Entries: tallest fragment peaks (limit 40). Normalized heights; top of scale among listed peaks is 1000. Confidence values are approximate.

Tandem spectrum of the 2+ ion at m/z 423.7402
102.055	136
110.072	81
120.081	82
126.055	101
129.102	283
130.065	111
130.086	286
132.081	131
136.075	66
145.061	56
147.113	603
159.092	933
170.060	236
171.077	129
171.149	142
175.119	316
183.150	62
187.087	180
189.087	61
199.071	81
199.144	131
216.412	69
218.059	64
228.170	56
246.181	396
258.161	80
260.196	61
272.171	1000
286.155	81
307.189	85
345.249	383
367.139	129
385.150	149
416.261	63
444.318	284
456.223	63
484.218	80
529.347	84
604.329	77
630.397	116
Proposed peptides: {"ESWVVVK": "99%"}
PTMs: none
Molecular formula: C40H63N9O11
Intensity explained: 58%
From protein: RUS family member 1 (RUSF1, Q96GQ5)
Protein positions: 415-421
Measured neutral mass: 845.466 Da
Stretches of unproven order: E1-S2
Identified fragments:
mz,ion
147.113,y1
246.181,y2
345.249,y3
444.318,y4
630.397,y5
129.102,y1-H2O
130.086,y1-NH3
228.170,y2-H2O
307.189,y5-NH3++
199.071,b2-H2O
385.150,b3-H2O
484.218,b4-H2O
102.055,a1
189.087,a2
171.149,int VV-CO
199.144,int VV
258.161,int WV-CO
286.155,int WV
159.092,imm. W

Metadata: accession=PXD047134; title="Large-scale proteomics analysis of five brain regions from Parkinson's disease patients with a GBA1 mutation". The sample is from Homo sapiens. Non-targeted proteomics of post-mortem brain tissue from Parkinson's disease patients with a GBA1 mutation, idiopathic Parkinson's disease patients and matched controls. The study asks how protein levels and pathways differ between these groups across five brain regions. Experimental condition: material: brain tissue; clinical group: idiopathic Parkinson's disease. The digestion used trypsin. For these measurements the instrument was Q Exactive HF and fragmentation was done by HCD.